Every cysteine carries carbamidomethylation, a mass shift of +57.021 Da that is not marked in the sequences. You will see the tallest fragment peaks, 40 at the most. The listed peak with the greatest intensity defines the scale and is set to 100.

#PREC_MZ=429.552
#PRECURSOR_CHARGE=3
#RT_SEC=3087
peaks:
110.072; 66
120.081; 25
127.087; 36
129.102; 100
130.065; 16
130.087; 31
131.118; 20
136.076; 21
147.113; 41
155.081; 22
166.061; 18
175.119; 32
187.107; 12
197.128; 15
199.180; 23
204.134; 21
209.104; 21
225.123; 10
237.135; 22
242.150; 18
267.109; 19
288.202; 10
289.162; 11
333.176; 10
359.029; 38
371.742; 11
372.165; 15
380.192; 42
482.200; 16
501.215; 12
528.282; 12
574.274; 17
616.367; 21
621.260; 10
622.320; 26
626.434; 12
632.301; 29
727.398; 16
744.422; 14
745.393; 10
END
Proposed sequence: AHYLHHFSFK
Match confidence: 0.99
Next best: none
Formula: C63H83N17O13
Calculated monoisotopic mass: 1285.6356 Da
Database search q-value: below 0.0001
Species: Mus musculus
Observed mass: 1285.634 Da
Residues the ladder does not order: A1-H2, L4-H5, F7-F9
Interpreted peaks:
110.072  imm(H)
120.081  imm(F)
129.102  y1-H2O
130.087  y1-NH3
136.076  imm(Y)
147.113  y1
209.104  b2
333.176  y5++
372.165  b3
380.192  b6++
528.282  y4
622.320  b5

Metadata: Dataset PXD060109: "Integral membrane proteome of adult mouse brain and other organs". Species: Mus musculus. Conditions of this sample: genotype: wild type; material: skeletal muscle; extract: integral membrane fraction (carbonate-extracted); time: adult. Enzyme: trypsin.